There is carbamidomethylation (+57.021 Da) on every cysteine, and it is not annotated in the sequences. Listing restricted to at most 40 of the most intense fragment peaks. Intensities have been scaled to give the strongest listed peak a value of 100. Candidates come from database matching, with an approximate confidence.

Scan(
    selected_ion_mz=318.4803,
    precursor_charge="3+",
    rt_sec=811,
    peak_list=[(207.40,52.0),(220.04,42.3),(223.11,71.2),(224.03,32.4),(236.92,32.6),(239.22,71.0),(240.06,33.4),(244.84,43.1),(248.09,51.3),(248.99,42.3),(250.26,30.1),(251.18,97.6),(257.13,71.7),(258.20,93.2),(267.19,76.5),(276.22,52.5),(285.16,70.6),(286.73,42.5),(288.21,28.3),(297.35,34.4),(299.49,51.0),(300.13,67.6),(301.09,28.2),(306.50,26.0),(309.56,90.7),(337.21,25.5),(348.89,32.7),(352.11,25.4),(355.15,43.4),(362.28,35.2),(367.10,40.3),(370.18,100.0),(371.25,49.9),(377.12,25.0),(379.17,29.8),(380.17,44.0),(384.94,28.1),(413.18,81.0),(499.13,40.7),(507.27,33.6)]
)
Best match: GHCSVHEK
Conf.: 99%
Close rivals: none close
Mods: only the fixed ones
Chemical formula: C38H60N14O13S
Monoisotopic mass: 952.4185 Da
Explained intensity: 13%
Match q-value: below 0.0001
From protein: Quinolinate synthase (nadA, Q9KWZ1)
Species: Bacillus subtilis
Peaks accounted for: 413.18 is y3, 276.22 is y2, 380.17 is y6++, 355.15 is b3, 337.21 is b3-H2O

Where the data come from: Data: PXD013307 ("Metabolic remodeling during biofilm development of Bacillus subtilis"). The material is from Bacillus subtilis subsp. subtilis NCIB 3610 = ATCC 6051 = DSM 10. Recorded for this sample: strain: NCIB 3610; material: pellicle biofilm cells; time: 28 h. For digestion, trypsin was used. Spectra were acquired by HCD fragmentation. The fragment scans are low resolution (about ±0.5 m/z).